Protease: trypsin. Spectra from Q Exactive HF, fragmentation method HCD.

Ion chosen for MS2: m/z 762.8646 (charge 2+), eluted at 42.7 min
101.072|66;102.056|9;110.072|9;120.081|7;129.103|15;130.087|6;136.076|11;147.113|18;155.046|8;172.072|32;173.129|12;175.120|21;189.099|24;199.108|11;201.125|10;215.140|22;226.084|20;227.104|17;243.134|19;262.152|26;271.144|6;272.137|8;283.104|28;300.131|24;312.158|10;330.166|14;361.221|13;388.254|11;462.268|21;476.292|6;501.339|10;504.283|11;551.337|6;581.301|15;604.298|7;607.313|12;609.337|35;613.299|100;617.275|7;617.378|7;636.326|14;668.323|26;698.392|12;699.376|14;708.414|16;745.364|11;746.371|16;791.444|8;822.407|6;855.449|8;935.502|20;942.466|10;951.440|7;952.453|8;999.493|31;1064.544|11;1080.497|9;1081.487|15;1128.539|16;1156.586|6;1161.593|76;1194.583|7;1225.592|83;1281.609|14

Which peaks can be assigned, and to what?
175.12 y1 +R, 262.15 y2 +S, 361.22 y3 +V, 462.27 y4 +T, 609.34 y5 +F, 855.45 y7 +M(ox)V, 942.47 y8 +S, 999.49 y9 +G, 1128.54 y10 +E, 1225.59 y11 +P, 613.30 y11++, 172.07 b2 +GN, 300.13 b3 +Q, 791.44 y7-CH4SO, 935.50 y9-CH4SO, 1064.54 y10-CH4SO, 1161.59 y11-CH4SO, 581.30 y11-CH4SO++, 604.30 y11-H2O++, 668.32 y12-H2O++, 155.05 b2-NH3, 283.10 b3-NH3, 272.14 a3, 173.13 internal-TV-CO, 199.11 internal-PE-CO, 201.13 internal-TV, 227.10 internal-PE, 101.07 imm. Q, 102.06 imm. E, 120.08 imm. F

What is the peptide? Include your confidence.
  GNQPEGSM(ox)VFTVSR | 99%

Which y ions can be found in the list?
y1, y2, y3, y4, y5, y7, y8, y9, y10 and y11.